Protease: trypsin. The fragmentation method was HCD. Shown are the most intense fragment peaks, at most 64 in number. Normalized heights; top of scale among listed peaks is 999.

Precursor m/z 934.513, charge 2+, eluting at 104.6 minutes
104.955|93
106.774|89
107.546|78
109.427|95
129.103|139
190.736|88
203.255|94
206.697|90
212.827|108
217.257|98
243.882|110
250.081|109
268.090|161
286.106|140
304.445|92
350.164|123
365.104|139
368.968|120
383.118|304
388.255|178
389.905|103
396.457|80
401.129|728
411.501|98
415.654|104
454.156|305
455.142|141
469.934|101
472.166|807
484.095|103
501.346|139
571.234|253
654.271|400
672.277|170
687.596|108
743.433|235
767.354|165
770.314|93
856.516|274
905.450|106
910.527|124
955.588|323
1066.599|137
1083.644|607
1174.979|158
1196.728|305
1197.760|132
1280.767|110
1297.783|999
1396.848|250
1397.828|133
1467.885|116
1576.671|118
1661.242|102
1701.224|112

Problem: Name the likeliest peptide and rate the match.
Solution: (+42.01)-ENDAVTIQVLNQLIQK (0.99)

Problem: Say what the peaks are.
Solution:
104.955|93 none
106.774|89 none
107.546|78 none
109.427|95 none
129.103|139 y1-H2O
190.736|88 none
203.255|94 none
206.697|90 none
212.827|108 none
217.257|98 none
243.882|110 none
250.081|109 none
268.090|161 b2-H2O
286.106|140 b2
304.445|92 none
350.164|123 none
365.104|139 none
368.968|120 none
383.118|304 b3-H2O
388.255|178 y3
389.905|103 none
396.457|80 none
401.129|728 b3
411.501|98 none
415.654|104 none
454.156|305 b4-H2O
455.142|141 b4-NH3
469.934|101 none
472.166|807 b4
484.095|103 none
501.346|139 y4
571.234|253 b5
654.271|400 b6-H2O
672.277|170 b6
687.596|108 none
743.433|235 y6
767.354|165 b7-H2O
770.314|93 none
856.516|274 y7
905.450|106 none
910.527|124 none
955.588|323 y8
1066.599|137 none
1083.644|607 y9
1174.979|158 none
1196.728|305 y10
1197.760|132 none
1280.767|110 y11-NH3
1297.783|999 y11
1396.848|250 y12
1397.828|133 none
1467.885|116 y13
1576.671|118 none
1661.242|102 none
1701.224|112 none

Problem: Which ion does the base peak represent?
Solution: m/z 1297.783 is assigned as y11, that is, the last 11 residues (TIQVLNQLIQK), charge 1+.